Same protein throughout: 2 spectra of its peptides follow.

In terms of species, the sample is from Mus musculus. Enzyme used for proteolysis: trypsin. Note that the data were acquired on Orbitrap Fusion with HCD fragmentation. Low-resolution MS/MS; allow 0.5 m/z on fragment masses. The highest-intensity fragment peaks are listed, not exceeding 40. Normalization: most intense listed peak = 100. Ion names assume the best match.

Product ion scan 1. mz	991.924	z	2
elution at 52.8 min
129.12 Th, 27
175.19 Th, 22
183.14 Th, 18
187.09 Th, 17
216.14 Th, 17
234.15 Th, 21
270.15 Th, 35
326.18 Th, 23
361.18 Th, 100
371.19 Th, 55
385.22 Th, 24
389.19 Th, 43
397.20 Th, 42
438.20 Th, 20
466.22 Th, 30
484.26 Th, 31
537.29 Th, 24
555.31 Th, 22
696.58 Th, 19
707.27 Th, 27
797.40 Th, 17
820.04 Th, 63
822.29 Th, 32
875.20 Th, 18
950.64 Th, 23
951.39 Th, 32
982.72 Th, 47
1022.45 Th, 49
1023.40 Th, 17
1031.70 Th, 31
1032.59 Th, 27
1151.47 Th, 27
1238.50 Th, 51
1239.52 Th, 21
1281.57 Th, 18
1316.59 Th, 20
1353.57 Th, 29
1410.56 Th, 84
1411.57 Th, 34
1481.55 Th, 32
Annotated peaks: 175.19 is y1, 270.15 is b3-H2O, 361.18 is y2, 371.19 is b4-H2O, 389.19 is b4, 484.26 is b5-H2O, 555.31 is b6-H2O, 707.27 is y6, 822.29 is y7, 951.39 is y8, 982.72 is parent-H2O++, 1022.45 is y9, 1023.40 is y9 13C, 1151.47 is y10, 1238.50 is y11, 1239.52 is y11 13C, 1353.57 is y12, 1410.56 is y13, 1411.57 is y13 13C, 1481.55 is y14
Peptide candidates: {"STVTLAGDSEAEDCAGDWR": "99%"}

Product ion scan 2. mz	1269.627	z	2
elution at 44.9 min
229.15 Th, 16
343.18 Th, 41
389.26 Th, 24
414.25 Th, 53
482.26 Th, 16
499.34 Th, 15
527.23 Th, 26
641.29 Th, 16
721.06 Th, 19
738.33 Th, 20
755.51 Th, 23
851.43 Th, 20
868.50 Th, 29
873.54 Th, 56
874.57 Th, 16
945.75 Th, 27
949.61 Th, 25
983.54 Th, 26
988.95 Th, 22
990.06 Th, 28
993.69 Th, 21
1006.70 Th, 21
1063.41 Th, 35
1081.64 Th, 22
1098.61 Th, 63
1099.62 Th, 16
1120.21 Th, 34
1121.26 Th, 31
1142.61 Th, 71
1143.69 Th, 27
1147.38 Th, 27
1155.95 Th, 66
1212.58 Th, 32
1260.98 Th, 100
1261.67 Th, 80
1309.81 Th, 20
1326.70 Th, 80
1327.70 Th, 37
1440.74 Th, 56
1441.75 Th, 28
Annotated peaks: 229.15 is b2, 343.18 is b3, 389.26 is y3, 414.25 is b4, 499.34 is a5, 527.23 is b5, 641.29 is b6, 721.06 is y13++, 738.33 is b7-NH3, 755.51 is b7, 851.43 is b8-NH3, 868.50 is b8, 873.54 is y7, 874.57 is y7 13C, 949.61 is y17++, 983.54 is b9, 1006.70 is y18++, 1063.41 is y19++, 1081.64 is b10-NH3, 1098.61 is b10 or y20++, 1142.61 is y10, 1143.69 is y10 13C, 1155.95 is y21++, 1212.58 is b11, 1260.98 is parent-H2O++, 1309.81 is b12 or y12-NH3, 1326.70 is y12, 1327.70 is y12 13C, 1440.74 is y13, 1441.75 is y13 13C
Peptide candidates: {"VENALNNLDDNPSPGDRQSLLEK": "99%"}

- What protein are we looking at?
  Protein Shroom2 (Shroom2, A2ALU4).

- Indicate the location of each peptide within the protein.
  STVTLAGDSEAEDCAGDWR (668-686), VENALNNLDDNPSPGDRQSLLEK (1377-1399).

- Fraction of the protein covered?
  A total of 42 of 1481 residues (3%).